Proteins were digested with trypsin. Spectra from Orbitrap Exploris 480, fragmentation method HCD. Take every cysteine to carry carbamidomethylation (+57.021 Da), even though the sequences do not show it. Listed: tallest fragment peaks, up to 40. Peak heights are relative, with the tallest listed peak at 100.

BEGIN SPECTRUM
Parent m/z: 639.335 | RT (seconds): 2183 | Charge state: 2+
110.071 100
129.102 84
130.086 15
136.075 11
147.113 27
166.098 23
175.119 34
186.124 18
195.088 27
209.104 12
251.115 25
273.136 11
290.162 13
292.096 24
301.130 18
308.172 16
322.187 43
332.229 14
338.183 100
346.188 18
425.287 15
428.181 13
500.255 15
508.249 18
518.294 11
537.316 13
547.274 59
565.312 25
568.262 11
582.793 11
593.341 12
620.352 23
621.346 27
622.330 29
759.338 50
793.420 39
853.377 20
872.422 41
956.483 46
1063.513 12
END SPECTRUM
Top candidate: LAHYFQGEGKK
Estimated confidence: secure
Alternatives: none close
Modified residues: none; Explained intensity: 41%; Bond coverage: 7 of 10; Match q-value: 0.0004; Precursor neutral mass: 1276.655 Da
Labelled peaks:
- 110.071: immonium H
- 129.102: y1-H2O+
- 130.086: y1-NH3+
- 136.075: immonium Y
- 147.113: y1+
- 322.187: b3+
- 332.229: y3+
- 518.294: y5+
- 547.274: y9++
- 582.793: y10++
- 793.420: y7+
- 956.483: y8+